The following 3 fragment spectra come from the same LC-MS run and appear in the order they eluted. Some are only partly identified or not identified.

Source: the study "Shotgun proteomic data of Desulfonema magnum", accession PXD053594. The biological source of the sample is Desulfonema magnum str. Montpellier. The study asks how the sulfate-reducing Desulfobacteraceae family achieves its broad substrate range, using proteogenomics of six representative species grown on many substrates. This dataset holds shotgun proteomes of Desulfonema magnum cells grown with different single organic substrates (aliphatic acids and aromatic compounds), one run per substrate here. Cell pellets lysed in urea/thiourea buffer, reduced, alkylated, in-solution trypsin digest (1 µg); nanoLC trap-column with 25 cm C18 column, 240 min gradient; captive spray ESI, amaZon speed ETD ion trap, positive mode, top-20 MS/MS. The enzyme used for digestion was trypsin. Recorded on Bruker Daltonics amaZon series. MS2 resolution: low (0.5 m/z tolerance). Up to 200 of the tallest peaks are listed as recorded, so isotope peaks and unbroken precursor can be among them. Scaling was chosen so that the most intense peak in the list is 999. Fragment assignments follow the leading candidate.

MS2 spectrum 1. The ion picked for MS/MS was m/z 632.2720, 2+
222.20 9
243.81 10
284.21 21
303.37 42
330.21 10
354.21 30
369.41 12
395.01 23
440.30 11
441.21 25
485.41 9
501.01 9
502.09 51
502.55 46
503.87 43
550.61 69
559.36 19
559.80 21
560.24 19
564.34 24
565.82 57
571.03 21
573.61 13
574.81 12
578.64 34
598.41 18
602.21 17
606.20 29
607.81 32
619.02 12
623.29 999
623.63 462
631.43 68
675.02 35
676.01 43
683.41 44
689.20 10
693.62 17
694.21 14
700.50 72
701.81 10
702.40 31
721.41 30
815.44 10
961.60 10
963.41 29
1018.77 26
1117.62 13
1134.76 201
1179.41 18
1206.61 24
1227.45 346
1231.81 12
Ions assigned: 303.37 [y2], 502.55 [y8 2+], 564.34 [b5], 623.29 [precursor-H2O 2+], 683.41 [y5-NH3], 700.50 [y5], 1134.76 [y9]
Rank 1: EMSTDEMHRK
Posterior probability: 95%
Mods: none | Elemental formula: C49H82N16O19S2 | Calculated mass: 1262.5384 Da | Intensity explained: 44% | Protein's organism: Desulfonema magnum | Measured neutral mass: 1262.529 Da

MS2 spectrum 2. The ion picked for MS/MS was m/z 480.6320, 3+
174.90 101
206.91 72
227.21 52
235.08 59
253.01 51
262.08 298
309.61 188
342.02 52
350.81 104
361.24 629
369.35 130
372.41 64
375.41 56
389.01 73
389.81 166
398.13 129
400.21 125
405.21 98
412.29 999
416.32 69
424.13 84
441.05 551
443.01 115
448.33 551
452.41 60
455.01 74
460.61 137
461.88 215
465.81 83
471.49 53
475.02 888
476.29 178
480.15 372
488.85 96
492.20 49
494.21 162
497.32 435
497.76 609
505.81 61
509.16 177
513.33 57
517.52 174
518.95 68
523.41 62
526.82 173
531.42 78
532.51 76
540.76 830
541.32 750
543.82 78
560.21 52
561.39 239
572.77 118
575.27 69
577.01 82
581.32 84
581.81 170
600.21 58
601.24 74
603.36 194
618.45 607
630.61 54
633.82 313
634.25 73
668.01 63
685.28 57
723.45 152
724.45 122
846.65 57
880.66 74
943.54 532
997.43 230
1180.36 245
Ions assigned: nothing assigned
Rank 1: unassigned
Measured neutral mass: 1438.874 Da

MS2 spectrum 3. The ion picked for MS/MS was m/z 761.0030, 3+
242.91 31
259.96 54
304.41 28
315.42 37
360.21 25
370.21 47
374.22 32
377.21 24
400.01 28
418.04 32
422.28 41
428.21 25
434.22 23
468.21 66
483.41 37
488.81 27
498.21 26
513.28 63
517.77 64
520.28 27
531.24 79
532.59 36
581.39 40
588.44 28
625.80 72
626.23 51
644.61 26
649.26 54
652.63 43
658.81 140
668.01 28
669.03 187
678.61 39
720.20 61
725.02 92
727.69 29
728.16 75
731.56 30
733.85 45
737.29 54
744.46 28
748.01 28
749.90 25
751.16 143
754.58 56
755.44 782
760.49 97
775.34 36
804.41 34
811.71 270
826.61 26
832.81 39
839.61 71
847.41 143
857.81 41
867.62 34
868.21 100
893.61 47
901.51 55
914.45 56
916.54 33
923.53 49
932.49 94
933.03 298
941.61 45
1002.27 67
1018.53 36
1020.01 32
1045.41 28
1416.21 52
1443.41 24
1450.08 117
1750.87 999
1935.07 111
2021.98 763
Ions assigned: 259.96 [b2], 315.42 [y5 2+], 418.04 [b4], 483.41 [y4-H2O], 513.28 [b5-H2O], 531.24 [b5], 588.44 [b6], 669.03 [y19-H2O 3+ or y19-NH3 3+], 755.44 [precursor-H2O 3+], 811.71 [y14 2+], 847.41 [y15 2+], 932.49 [y17 2+], 1750.87 [y16], 1935.07 [y18], 2021.98 [y19]
Rank 1: VC(cam)SAIGAADGDFDEDEKQVVR
Posterior probability: 90%
Mods: carbamidomethylation on C2 | Elemental formula: C94H149N27O37S | Calculated mass: 2280.0328 Da | Intensity explained: 54% | Protein's organism: Desulfonema magnum | Measured neutral mass: 2279.987 Da